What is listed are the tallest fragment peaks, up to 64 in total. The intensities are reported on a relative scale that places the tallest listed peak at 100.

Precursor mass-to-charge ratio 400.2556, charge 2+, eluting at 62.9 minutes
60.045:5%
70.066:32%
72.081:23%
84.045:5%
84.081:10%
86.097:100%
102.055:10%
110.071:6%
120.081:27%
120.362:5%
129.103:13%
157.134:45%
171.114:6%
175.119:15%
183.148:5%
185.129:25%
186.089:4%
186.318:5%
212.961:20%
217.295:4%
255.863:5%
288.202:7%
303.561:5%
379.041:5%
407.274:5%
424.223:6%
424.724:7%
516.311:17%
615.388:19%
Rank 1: ALVDLIR
How sure: favoured
Precursor neutral mass: 798.497 Da
Fragment annotation:
60.045:5% ?
70.066:32% ?
72.081:23% imm(V)
84.045:5% ?
84.081:10% ?
86.097:100% imm(L/I)
102.055:10% ?
110.071:6% ?
120.081:27% ?
120.362:5% ?
129.103:13% ?
157.134:45% a2
171.114:6% ?
175.119:15% y1
183.148:5% ?
185.129:25% b2
186.089:4% ?
186.318:5% ?
212.961:20% ?
217.295:4% ?
255.863:5% ?
288.202:7% y2
303.561:5% ?
379.041:5% ?
407.274:5% ?
424.223:6% ?
424.724:7% ?
516.311:17% y4
615.388:19% y5

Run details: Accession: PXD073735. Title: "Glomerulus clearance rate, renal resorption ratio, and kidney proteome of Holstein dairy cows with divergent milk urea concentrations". Origin (species): Bos taurus. Conditions of this sample: strain: German Holstein; material: kidney cortex and medulla; medium: total mixed ration, 15% crude protein. Proteins were proteolysed with trypsin. Data acquired on Q Exactive HF.